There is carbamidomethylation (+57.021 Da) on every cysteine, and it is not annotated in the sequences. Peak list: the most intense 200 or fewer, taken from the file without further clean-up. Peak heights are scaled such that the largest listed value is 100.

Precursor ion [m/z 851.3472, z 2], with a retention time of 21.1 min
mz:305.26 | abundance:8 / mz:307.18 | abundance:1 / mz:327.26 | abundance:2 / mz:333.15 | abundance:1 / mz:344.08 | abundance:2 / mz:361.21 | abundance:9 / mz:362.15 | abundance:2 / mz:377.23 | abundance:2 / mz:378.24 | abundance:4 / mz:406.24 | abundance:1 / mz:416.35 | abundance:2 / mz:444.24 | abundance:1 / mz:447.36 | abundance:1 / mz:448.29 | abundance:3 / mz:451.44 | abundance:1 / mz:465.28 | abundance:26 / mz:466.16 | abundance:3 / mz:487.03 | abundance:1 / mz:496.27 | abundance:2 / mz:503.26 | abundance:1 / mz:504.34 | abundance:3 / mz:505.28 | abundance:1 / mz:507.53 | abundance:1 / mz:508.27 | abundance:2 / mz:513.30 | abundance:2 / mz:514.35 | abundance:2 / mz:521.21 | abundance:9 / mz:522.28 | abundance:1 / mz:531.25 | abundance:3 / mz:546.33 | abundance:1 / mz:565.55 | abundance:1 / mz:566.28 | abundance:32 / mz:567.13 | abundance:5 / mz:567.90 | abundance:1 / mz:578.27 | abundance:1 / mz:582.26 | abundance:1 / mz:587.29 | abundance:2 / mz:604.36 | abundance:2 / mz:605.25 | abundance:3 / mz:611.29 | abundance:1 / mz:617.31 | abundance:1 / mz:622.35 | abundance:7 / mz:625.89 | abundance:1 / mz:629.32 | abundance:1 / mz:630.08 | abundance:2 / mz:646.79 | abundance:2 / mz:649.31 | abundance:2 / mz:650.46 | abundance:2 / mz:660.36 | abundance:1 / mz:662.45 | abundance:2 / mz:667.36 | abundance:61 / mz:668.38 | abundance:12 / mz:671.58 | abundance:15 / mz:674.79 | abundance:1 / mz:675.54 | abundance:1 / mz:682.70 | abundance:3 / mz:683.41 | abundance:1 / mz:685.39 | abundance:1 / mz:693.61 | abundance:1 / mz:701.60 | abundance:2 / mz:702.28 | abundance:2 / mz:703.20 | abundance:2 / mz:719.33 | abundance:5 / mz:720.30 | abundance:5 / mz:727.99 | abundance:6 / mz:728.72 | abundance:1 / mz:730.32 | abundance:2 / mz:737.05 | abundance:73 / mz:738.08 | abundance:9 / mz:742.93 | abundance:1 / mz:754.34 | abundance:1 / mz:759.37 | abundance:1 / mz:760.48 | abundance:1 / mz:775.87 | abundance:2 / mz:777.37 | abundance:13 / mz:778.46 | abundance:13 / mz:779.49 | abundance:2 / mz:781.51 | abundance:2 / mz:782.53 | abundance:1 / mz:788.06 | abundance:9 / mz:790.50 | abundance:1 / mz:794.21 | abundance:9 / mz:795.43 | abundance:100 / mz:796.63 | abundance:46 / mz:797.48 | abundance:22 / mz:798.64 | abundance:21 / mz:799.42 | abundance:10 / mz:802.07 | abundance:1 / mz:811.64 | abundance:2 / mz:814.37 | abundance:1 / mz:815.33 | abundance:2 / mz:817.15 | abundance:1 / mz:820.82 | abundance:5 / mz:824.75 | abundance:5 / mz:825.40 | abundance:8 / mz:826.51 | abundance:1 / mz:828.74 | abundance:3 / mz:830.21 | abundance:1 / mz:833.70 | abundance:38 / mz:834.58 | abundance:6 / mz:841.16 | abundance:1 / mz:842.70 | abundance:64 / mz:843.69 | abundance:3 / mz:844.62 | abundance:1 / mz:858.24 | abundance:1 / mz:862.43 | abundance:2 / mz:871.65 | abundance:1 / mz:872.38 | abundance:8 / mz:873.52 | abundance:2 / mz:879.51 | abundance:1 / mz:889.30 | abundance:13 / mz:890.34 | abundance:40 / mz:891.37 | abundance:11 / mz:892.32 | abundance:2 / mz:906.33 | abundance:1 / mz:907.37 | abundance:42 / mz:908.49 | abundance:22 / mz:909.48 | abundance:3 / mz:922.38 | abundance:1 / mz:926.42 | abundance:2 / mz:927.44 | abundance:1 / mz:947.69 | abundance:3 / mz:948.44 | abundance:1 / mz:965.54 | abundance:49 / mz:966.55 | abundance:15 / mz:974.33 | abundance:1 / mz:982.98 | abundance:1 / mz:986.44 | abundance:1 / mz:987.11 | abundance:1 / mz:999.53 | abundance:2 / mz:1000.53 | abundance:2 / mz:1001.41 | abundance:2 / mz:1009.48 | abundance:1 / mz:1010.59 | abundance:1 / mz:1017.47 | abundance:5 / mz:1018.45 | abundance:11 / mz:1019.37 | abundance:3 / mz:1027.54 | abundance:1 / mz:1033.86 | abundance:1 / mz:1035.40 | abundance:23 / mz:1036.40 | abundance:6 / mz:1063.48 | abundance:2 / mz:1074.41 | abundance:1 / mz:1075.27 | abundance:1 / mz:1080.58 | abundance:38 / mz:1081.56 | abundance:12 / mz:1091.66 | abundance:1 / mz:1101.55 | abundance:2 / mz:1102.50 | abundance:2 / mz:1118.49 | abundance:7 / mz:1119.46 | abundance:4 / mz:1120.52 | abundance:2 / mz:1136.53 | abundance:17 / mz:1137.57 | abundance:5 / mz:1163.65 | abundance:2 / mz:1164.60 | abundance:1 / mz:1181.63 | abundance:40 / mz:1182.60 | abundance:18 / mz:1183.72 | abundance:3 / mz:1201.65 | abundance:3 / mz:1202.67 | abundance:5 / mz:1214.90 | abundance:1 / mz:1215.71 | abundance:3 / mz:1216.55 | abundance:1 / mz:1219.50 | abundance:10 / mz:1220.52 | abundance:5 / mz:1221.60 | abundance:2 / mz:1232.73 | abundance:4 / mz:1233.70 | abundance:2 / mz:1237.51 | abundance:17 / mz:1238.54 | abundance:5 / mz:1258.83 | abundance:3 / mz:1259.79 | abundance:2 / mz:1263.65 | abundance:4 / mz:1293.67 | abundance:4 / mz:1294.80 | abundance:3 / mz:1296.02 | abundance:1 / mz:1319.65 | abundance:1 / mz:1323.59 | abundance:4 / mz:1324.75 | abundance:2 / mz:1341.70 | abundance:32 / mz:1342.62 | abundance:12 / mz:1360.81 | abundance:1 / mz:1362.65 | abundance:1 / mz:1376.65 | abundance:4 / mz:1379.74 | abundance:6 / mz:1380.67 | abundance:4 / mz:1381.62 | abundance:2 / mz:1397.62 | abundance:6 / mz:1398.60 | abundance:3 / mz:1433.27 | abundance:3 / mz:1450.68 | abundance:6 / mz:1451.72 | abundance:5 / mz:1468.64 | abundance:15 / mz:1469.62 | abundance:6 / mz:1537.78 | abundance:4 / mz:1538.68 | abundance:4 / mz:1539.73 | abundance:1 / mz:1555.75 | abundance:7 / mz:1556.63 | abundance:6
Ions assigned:
y3+	305.26
y4+	465.28
y5+	566.28
y6+	667.36
y7+	795.43
y8+	908.49
y9+	965.54
y10+	1080.58
y11+	1181.63
y12+	1341.70
y12++	671.58
y13++	737.05
b3+	361.21
b4+	521.21
b5+	622.35
b7+	794.21
b8+	907.37
b9+	1035.40
b10+	1136.53
b11+	1237.51
b12+	1397.62
b13+	1468.64
b14+	1555.75
y4-NH3+	448.29
y6-H2O+	649.31
y11-H2O+	1163.65
y12-H2O+	1323.59
b5-NH3+	605.25
b6-H2O+	719.33
b6-NH3+	720.30
b8-H2O+	889.30
b8-NH3+	890.34
b9-H2O+	1017.47
b9-NH3+	1018.45
b10-H2O+	1118.49
b11-H2O+	1219.50
b13-H2O+	1450.68
b14-NH3+	1538.68
y7-H2O+ or b7-NH3+	777.37
precursor-H2O++	842.70
b3+ iso1	362.15
y4+ iso1	466.16
b4+ iso1	522.28
y5+ iso1	567.13
y6+ iso1	668.38
y7+ iso1	796.63
b8-NH3+ iso1	891.37
y8+ iso1	909.48
y9+ iso1	966.55
b9-NH3+ iso1	1019.37
b9+ iso1	1036.40
y10+ iso1	1081.56
b10+ iso1	1137.57
y11+ iso1	1182.60
b11+ iso1	1238.54
y12-H2O+ iso1	1324.75
y12+ iso1	1342.62
b12+ iso1	1398.60
b13+ iso1	1469.62
b14-NH3+ iso1	1539.73
b14+ iso1	1556.63
Assignment: DNMCTDGIQTTCASK (0.99)
PTMs: only the fixed ones; Elemental formula: C64H108N20O28S3; Precursor mass error: -0.3 ppm; Matched intensity: 72%; Bonds covered: 13 of 14; Taxon: Eubacterium limosum

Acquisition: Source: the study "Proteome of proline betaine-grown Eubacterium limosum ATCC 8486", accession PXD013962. Biological source: Eubacterium limosum. Enzyme used for proteolysis: trypsin. The instrument in this experiment was Orbitrap Fusion. Expect fragment mass errors of up to 0.5 m/z.